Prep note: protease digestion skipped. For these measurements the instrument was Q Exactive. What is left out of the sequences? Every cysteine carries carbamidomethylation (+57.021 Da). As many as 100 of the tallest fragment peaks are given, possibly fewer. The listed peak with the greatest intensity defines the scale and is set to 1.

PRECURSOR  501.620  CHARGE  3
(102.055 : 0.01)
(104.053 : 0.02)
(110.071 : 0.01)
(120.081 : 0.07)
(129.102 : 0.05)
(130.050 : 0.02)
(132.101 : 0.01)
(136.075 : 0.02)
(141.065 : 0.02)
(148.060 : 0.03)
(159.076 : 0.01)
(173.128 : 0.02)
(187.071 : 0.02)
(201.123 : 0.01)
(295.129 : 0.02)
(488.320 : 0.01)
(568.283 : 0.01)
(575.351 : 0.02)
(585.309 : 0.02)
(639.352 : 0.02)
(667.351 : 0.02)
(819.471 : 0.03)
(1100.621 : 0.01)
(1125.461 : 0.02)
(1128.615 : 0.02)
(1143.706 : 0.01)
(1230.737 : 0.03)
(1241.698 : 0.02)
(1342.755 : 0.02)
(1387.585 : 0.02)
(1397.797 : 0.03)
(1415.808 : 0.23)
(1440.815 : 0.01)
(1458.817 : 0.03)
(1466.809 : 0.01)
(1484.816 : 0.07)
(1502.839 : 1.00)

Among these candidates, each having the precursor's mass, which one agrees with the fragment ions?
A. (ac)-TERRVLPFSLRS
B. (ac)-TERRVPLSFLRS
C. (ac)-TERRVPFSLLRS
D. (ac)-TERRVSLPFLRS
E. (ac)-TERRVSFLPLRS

It's C: (ac)-TERRVPFSLLRS. Matched b and y ions stand at 6 for A, 6 for B, 8 for C, 6 for D and 6 for E.

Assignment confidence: very strong, 99%
Identified fragments:
precursor 1502.84
imm. F 120.08
b11 1397.80
y10 1230.74
y7 819.47
b4 585.31
y5 575.35
b9 1128.62
b5-NH3 667.35
b10 1241.70
y11-NH3 1342.76
b4-NH3 568.28
imm. E 102.06
a9 1100.62
y4 488.32